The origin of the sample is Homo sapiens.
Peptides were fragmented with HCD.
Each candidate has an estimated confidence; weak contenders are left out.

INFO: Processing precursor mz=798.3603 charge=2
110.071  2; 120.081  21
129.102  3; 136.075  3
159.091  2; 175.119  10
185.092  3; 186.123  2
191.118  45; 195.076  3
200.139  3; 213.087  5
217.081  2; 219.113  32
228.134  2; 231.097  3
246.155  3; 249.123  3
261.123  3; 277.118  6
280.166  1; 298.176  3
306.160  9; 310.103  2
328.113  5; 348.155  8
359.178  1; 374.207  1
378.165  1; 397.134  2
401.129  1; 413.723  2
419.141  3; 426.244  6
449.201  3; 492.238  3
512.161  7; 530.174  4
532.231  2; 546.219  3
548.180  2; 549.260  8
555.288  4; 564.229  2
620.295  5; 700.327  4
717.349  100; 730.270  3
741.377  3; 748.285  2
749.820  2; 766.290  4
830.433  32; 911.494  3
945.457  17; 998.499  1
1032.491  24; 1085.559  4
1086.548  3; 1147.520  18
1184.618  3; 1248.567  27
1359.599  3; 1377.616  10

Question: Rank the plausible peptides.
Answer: AFETDSDLPAGWMR, probability 0.99

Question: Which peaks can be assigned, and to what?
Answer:
120.08,Imm-F
159.09,Imm-W
175.12,y1
191.12,a2
213.09,internal ET-H2O
217.08,internal TD
219.11,b2
231.10,internal ET
249.12,internal FE-CO
277.12,internal FE
306.16,y2
348.16,b3
378.17,internal FET
419.14,internal TDSD
449.20,b4
492.24,y3
532.23,y4-NH3
546.22,b5-H2O
549.26,y4
564.23,b5
620.30,y5
700.33,y6-NH3
717.35,y6
766.29,b7
830.43,y7
945.46,y8
1032.49,y9
1147.52,y10
1248.57,y11
1359.60,y12-H2O
1377.62,y12

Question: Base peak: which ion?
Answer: The identity of the m/z 717.349 peak is y6: the last 6 residues (PAGWMR), charge 1+.

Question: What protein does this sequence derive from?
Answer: Amyloid beta precursor protein binding family B member 1 (APBB1, O00213), residues 248 to 261.

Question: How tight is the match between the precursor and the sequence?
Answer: The theoretical value, m/z 798.3616, yields a relative error of -1.6 ppm.

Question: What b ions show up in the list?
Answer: b2, b3, b4, b5 and b7.